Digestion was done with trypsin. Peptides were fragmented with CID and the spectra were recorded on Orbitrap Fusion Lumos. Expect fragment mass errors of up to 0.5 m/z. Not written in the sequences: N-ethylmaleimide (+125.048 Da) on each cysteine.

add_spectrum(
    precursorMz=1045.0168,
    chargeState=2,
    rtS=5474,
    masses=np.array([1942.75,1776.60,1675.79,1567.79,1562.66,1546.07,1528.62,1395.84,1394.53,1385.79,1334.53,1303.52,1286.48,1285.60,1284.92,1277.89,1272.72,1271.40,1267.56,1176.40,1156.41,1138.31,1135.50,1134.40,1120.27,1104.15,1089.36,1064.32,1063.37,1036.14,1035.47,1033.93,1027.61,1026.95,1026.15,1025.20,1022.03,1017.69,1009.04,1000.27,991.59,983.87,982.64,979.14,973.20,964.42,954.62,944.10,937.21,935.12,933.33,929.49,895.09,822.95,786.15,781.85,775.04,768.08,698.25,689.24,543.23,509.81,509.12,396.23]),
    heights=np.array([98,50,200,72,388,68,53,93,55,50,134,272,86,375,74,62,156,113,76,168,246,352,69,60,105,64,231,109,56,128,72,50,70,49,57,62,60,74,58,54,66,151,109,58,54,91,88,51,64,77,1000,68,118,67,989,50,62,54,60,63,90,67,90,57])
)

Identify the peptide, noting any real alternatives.
LAGATICGTSGVFPGAEDVAK
Confidence: almost certain

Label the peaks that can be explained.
{"396.23": "b5-H2O", "509.12": "b6-H2O", "543.23": "y5-H2O", "689.24": "y7", "781.85": "y15^2", "786.15": "y8", "933.33": "y9", "1000.27": "b10", "1036.14": "precursor-H2O^2", "1089.36": "y11", "1138.31": "b12-H2O", "1156.41": "b12", "1176.40": "y12", "1285.60": "b13-H2O", "1286.48": "b13-H2O isotope", "1303.52": "b13", "1334.53": "y14", "1528.62": "b16", "1562.66": "y15", "1675.79": "y16", "1776.60": "y17", "1942.75": "b20"}